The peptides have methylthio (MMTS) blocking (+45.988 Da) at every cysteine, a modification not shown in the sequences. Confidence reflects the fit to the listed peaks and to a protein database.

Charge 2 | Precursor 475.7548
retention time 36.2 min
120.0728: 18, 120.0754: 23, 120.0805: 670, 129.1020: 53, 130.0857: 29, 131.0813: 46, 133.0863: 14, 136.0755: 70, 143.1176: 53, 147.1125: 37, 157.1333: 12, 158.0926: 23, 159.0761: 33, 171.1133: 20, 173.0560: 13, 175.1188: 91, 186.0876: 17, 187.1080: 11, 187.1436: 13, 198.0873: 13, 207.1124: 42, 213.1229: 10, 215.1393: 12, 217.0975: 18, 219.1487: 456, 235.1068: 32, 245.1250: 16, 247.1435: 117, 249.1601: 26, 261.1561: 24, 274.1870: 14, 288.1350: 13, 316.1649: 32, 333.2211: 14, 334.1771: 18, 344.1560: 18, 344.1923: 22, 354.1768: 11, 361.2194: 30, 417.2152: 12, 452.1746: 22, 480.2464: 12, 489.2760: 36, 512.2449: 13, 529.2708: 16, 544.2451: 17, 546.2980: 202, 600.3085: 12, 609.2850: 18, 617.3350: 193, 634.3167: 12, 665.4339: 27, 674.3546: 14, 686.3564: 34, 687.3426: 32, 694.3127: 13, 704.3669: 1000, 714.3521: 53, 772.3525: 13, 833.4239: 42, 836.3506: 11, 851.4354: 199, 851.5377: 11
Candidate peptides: {"VFSAGQSVR": 0.99}
Formula: C41H67N13O13 | Calculated mass: 949.4981 Da | Matched intensity: 83% | Bonds covered: 8 of 8 | Observed mass: 949.495 Da | Residues whose order the peaks leave open: none
Fragment assignments: imm(F) at 120.0805; int SA-CO at 131.0813; y1-NH3 at 158.0926; int SA at 159.0761; y1 at 175.1188; int GQ at 186.0876; int SV at 187.1080; int FS-CO at 207.1124; int FS-H2O at 217.0975; a2 at 219.1487; int FS at 235.1068; b2 at 247.1435; y2 at 274.1870; b3-H2O at 316.1649; b3 at 334.1771; int SAGQ at 344.1560; y3-NH3 at 344.1923; y3 at 361.2194; y8-H2O++ at 417.2152; y4 at 489.2760; y5-NH3 at 529.2708; y5 at 546.2980; y6-NH3 at 600.3085; y6 at 617.3350; y7-H2O at 686.3564; y7-NH3 at 687.3426; y7 at 704.3669; y8-H2O at 833.4239; y8 at 851.4354

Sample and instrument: The sample was sourced from Marchantia polymorpha. Protein digestion was performed with trypsin. Spectra were acquired by HCD fragmentation; the instrument was Orbitrap Exploris 480.